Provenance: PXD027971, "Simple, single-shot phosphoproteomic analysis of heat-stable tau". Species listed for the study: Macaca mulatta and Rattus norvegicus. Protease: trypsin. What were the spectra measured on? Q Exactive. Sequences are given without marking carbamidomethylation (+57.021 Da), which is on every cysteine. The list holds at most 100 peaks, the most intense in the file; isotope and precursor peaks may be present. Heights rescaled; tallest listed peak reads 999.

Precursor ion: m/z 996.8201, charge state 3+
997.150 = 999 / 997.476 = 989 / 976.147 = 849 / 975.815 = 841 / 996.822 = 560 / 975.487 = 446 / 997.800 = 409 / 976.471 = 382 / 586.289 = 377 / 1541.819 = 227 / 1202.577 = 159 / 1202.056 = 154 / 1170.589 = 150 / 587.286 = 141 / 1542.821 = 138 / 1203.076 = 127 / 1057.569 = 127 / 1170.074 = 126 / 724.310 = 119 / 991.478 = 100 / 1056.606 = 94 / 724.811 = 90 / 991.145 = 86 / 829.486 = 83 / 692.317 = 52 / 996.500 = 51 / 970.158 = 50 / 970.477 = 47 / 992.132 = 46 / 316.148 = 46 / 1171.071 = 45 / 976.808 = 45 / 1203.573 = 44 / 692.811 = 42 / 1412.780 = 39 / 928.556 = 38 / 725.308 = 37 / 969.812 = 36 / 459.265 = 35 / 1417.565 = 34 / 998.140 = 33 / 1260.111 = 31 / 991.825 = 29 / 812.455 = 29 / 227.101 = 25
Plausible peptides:
* RVTNDARENEM(+15.99)DENLEQVSGIIGNLR (90%)
Molecular formula: C120H202N40O47S
Explained intensity: 42%
Backbone bonds with an ion: 7 of 25
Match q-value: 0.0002
Observed mass: 2987.438 Da
Annotation: [(976.147, "prec-CH4SO+++ 2nd isotope"), (975.815, "prec-CH4SO+++ isotope"), (975.487, "prec-CH4SO+++"), (586.289, "b5"), (1541.819, "y14"), (1542.821, "y14 isotope"), (724.310, "b12++"), (991.478, "prec-NH3+++ isotope"), (1056.606, "y10"), (724.811, "b12++ isotope"), (991.145, "prec-NH3+++"), (829.486, "y8"), (1412.780, "y13"), (928.556, "y9"), (725.308, "b12++ 2nd isotope"), (459.265, "y4"), (812.455, "y8-NH3")]